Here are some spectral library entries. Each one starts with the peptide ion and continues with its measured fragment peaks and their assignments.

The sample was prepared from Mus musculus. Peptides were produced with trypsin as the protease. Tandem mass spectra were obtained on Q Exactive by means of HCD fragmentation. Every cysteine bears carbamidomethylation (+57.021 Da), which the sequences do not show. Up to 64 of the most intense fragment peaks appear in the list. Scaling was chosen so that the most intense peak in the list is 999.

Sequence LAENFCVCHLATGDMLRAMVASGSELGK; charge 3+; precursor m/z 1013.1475
> [317.219,445] [y3]
> [320.125,329]
> [490.227,97]
> [575.284,101] [b5]
> [594.297,97]
> [677.344,114] [y7]
> [725.381,632] [y14^2+]
> [726.374,224]
> [748.377,104] [y8]
> [763.392,125]
> [783.404,107]
> [811.400,111] [y16^2+]
> [861.932,223] [y17^2+]
> [862.443,290]
> [871.087,184]
> [892.437,234]
> [897.446,781] [y18^2+]
> [903.764,98]
> [908.762,391] [y25^3+]
> [945.778,199]
> [951.781,924] [y26^3+]
> [953.986,475] [y19^2+]
> [954.501,383]
> [975.465,328]
> [978.469,117]
> [979.117,225]
> [980.510,195]
> [995.468,111]
> [1004.503,232]
> [1005.033,230]
> [1007.151,215] [p-H2O^3+]
> [1007.486,895] [p-NH3^3+]
> [1022.521,556] [y20^2+]
> [1023.491,505]
> [1102.540,773] [y21^2+]
> [1131.492,242] [b9]
> [1136.560,214]
> [1145.557,221]
> [1152.077,456] [y22^2+]
> [1181.062,120] [b21^2+]
> [1182.053,218]
> [1232.087,810] [y23^2+]
> [1237.605,116]
> [1244.557,297] [b10]
> [1296.615,235] [b24^2+]
> [1297.596,116] [b11-H2O]
> [1305.619,462] [y24^2+]
> [1315.606,96] [b11]
> [1352.616,452] [b25-NH3^2+]
> [1361.125,538] [b25^2+]
> [1362.099,426]
> [1363.131,263]
> [1417.672,365] [b26^2+]
> [1428.661,109]
> [1432.796,100]
> [1446.174,123] [b27^2+]
> [1446.687,277] [b27^2+ isotope]
> [1447.655,197]
> [1455.181,106]
> [1481.667,107]
> [1538.703,999]
> [1565.806,172]
> [1588.679,289] [b14]
> [1777.944,307]
Posterior probability: 0.99